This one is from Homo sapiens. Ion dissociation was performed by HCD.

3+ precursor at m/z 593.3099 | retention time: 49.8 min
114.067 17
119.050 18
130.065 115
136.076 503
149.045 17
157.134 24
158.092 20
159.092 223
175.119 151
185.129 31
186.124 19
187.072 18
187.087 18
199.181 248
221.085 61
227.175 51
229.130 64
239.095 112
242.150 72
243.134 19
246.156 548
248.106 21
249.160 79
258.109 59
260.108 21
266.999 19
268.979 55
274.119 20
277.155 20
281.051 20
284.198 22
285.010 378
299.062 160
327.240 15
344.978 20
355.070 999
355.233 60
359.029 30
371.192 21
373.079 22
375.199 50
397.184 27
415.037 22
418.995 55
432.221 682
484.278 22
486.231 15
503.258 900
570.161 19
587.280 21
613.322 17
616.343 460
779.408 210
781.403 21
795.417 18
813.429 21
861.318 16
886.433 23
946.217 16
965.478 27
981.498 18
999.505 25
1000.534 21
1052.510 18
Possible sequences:
- LIGALEESWYLAGEAR - 0.99
Chemical formula: C81H124N20O25 | Monoisotopic mass: 1776.9046 Da | Precursor mass error: +1.8 ppm | Matched intensity: 66% | From protein: Phenylethanolamine N-methyltransferase (PNMT, P11086) | Species: Homo sapiens | Measured neutral mass: 1776.908 Da | Order taken from the database: L5-E7
Peak identities:
114.067 17 unassigned
119.050 18 unassigned
130.065 115 unassigned
136.076 503 imm. Y
149.045 17 unassigned
157.134 24 int AL-CO
158.092 20 y1-NH3
159.092 223 imm. W
175.119 151 y1
185.129 31 int AL
186.124 19 unassigned
187.072 18 int GE
187.087 18 unassigned
199.181 248 a2
221.085 61 unassigned
227.175 51 b2
229.130 64 y2-NH3
239.095 112 unassigned
242.150 72 int IGA
243.134 19 int LE
246.156 548 y2
248.106 21 unassigned
249.160 79 int YL-CO
258.109 59 int AGE
260.108 21 unassigned
266.999 19 unassigned
268.979 55 unassigned
274.119 20 int SW
277.155 20 int YL
281.051 20 unassigned
284.198 22 b3
285.010 378 unassigned
299.062 160 unassigned
327.240 15 a4
344.978 20 unassigned
355.070 999 unassigned
355.233 60 b4
359.029 30 unassigned
371.192 21 int GALE
373.079 22 unassigned
375.199 50 y3
397.184 27 unassigned
415.037 22 unassigned
418.995 55 unassigned
432.221 682 y4
484.278 22 unassigned
486.231 15 y5-NH3
503.258 900 y5
570.161 19 unassigned
587.280 21 unassigned
613.322 17 unassigned
616.343 460 y6
779.408 210 y7
781.403 21 unassigned
795.417 18 b8-H2O
813.429 21 b8
861.318 16 unassigned
886.433 23 unassigned
946.217 16 unassigned
965.478 27 y8
981.498 18 b9-H2O
999.505 25 b9
1000.534 21 unassigned
1052.510 18 y9